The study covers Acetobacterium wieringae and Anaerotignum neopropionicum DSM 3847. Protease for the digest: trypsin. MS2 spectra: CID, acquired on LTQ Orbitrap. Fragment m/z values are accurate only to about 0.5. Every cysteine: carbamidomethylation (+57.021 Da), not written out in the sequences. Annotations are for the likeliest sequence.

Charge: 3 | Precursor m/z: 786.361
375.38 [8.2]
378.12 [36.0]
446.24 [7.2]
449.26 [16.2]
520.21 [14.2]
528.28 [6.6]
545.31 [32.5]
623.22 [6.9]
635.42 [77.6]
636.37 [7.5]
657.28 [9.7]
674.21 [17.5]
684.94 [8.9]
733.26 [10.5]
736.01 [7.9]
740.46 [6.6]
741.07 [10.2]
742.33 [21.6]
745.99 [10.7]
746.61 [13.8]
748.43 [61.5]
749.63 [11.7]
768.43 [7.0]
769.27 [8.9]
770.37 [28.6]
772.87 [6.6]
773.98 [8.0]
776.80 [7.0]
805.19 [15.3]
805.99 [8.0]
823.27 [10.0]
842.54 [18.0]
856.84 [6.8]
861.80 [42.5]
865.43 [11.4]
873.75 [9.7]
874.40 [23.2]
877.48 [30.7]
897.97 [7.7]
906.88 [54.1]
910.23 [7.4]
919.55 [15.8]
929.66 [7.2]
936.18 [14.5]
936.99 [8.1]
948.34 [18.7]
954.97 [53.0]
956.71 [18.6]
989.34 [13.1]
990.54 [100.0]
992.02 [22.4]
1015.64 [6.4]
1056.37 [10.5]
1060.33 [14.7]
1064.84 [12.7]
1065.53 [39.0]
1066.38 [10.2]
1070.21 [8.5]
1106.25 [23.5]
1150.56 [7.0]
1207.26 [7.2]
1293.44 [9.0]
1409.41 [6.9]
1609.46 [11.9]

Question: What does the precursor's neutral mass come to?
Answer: 2356.061 Da, obtained as 3 × (m/z − 1.00728).

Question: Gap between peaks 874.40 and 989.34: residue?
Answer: A residue mass of 115.03, that of aspartate (D), matches the observed gap of 114.94.

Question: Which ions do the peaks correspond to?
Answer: b(19)++ 990.54, y(6) 635.42, y(7) 748.43, y(17)++ 906.88, b(18)++ 954.97, b(16)++ 861.80, y(20)++ 1065.53, y(3) 378.12, b(5) 545.31, y(8) 877.48, b(7)-NH3 770.37, b(21)++ 1106.25, b(8) 874.40, y(19)++ 992.02, y(14)++ 742.33, y(9) 948.34, y(18)++ 956.71, y(16)++ 842.54, b(6) 674.21, y(4) 449.26, b(17)++ 919.55, b(15)++ 805.19, b(10) 1060.33, y(5) 520.21, b(9) 989.34, b(15) 1609.46, y(7) isotope 749.63, y(14)-H2O++ 733.26, b(14)++ 741.07, b(6)-NH3 657.28, y(13)++ 684.94, b(7)-H2O 769.27, y(17)-H2O++ 897.97, y(6) isotope 636.37, b(17)-H2O++ 910.23, b(4) 446.24, y(11) 1150.56, y(15)-H2O++ 776.80, b(13) 1409.41, b(5)-NH3 528.28

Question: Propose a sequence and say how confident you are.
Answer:
#1 NLFAVELSDAM[Oxidation]SDAEIDAACAK [0.99]